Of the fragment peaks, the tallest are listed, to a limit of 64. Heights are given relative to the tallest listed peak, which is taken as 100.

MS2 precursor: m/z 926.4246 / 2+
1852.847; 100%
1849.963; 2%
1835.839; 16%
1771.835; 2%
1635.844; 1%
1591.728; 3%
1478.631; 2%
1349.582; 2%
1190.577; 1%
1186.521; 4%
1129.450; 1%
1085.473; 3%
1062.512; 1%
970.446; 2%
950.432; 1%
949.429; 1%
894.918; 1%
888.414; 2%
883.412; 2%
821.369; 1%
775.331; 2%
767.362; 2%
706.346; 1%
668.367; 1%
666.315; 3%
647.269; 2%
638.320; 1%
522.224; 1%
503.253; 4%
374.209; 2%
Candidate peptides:
#1 M[Oxidation]LLEYTDSSYDEK[hydroxyisobutyryl]R | 85%
#2 none of these | 15%
Mods: oxidation on M1 and hydroxyisobutyrylation on K13; Monoisotopic mass: 1850.8244 Da; Intensity explained: 17%; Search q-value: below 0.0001; Protein match: Glutathione S-transferase Mu 1 (Gstm1, P10649); Order not fixed by the main ion series: M1-L3, S9-R14
Peak identities:
- 1186.521: y9
- 503.253: b4
- 666.315: b5
- 1085.473: y8
- 374.209: b3
- 1349.582: y10
- 970.446: y7
- 1478.631: y11
- 767.362: b6
- 883.412: y6
- 638.320: a5

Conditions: In terms of species, the sample is from Mus musculus. Conditions of this sample: material: kidney. The digestion used trypsin. Data were collected on timsTOF Pro. Note that fragments of known charge are reported as if singly charged.